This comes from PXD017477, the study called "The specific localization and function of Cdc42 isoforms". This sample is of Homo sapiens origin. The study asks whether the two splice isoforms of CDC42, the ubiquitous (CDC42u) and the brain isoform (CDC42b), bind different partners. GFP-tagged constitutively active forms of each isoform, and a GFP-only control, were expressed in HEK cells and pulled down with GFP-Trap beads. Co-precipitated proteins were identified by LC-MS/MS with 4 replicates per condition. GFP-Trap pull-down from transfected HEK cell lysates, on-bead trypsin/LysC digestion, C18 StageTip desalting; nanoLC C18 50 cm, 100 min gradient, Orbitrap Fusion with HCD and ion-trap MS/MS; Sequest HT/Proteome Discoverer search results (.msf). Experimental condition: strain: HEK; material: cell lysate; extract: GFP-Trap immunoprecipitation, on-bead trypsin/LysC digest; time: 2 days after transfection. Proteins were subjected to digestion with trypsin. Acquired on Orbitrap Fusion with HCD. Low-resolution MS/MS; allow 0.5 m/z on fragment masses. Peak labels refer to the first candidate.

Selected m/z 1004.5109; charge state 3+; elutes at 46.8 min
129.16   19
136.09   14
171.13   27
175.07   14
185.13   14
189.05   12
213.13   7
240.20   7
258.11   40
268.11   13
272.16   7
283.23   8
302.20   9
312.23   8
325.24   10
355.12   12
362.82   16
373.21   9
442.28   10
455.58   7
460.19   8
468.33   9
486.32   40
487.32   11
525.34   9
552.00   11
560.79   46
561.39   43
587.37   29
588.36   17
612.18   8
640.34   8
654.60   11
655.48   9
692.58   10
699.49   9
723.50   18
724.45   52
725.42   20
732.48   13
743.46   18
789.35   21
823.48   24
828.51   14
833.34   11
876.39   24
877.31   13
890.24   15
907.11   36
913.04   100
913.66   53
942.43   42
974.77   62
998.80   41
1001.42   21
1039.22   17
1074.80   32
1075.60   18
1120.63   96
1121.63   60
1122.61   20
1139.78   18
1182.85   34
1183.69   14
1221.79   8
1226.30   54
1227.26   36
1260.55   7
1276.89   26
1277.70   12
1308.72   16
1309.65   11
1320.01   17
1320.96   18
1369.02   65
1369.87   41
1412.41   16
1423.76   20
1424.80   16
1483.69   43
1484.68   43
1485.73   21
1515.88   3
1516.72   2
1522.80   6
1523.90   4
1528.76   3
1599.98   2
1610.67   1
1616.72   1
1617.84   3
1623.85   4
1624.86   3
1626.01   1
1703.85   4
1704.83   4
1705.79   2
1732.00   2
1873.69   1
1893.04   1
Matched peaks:
175.07: y1 +R
486.32: y4 +PTL
587.37: y5 +T
724.45: y6 +H
362.82: y6^2+
823.48: y7 +V
1120.63: y10 +PLS
560.79: y10^2+
1221.79: y11 +T
1308.72: y12 +S
1423.76: y13 +D
1522.80: y14 +V
1623.85: y15 +T
876.39: y16^2+ +K
974.77: y18^2+ +PV
1039.22: y19^2+ +E
1074.80: y20^2+ +A
1182.85: y22^2+ +SE
1226.30: y23^2+ +S
1276.89: y24^2+ +T
1320.01: y25^2+ +S
1369.02: y26^2+ +P
913.04: y26^3+
1412.41: y27^2+ +S
189.05: b2 +ST
373.21: b4 +SP
460.19: b5 +S
1260.55: b13
1703.85: b17
171.13: b2-H2O
258.11: b3-H2O
355.12: b4-H2O
442.28: b5-H2O
468.33: y4-H2O or b10^2+
998.80: prec-H2O^3+
487.32: y4 13C
725.42: y6 13C
1121.63: y10 13C
1309.65: y12 13C
1424.80: y13 13C
1523.90: y14 13C
1624.86: y15 13C
1704.83: b17 13C
Peptide call: STSPSTSSEAEPVKTVDSTPLSVHTPTLR
Match probability: 99%
Calculated monoisotopic mass: 3010.5095 Da; Share of listed intensity explained: 57%; Bonds covered: 21 of 28; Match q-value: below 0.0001; Protein's organism: Homo sapiens; Measured neutral mass: 3010.511 Da; Stretches of unproven order: S1-T2, S8-E9, P12-V13, P20-S22, P26-L28